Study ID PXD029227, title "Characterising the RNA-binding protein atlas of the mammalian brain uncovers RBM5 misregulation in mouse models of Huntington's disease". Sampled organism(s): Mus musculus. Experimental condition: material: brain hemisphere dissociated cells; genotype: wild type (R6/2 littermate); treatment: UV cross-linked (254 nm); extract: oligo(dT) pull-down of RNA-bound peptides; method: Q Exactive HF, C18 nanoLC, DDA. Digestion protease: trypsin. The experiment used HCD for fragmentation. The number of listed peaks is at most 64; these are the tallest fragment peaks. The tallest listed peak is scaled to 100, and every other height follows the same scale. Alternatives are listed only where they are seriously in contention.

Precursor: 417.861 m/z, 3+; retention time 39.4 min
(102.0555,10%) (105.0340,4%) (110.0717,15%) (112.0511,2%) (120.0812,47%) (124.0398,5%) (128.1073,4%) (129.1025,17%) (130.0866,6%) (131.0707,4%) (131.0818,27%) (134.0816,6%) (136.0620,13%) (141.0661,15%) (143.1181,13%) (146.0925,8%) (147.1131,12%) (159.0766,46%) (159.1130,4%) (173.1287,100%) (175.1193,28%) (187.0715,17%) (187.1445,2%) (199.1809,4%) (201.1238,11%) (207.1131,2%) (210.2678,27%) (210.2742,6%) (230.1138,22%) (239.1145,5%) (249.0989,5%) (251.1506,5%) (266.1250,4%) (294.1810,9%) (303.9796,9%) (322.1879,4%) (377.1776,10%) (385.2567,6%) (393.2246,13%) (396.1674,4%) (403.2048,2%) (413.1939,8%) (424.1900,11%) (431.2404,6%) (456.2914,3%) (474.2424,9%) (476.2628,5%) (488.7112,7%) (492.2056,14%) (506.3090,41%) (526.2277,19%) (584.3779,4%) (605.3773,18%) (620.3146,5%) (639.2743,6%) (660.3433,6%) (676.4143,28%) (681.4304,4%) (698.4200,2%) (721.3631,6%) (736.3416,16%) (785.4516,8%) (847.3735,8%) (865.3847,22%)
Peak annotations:
mz,ion
147.1131,y1 +K
294.1810,y2 +F
431.2404,y3 +H
736.3416,y5 +SW[Dioxidation]
865.3847,y6 +E
526.2277,y8²⁺ +GE
201.1238,b2 +SL
129.1025,y1-H2O
130.0866,y1-NH3
847.3735,y6-H2O
424.1900,y6-H2O²⁺
488.7112,y7-H2O²⁺
173.1287,a2
102.0555,imm. E
110.0717,imm. H
120.0812,imm. F
Peptide call: SLGEESW[Dioxidation]HFK - 0.90
Chemical formula: C56H78N14O19 | Calculated monoisotopic mass: 1250.5568 Da | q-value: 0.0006 | Precursor neutral mass: 1250.561 Da | Order not shown by the fragments: S1-L2, G3-E4, S6-W7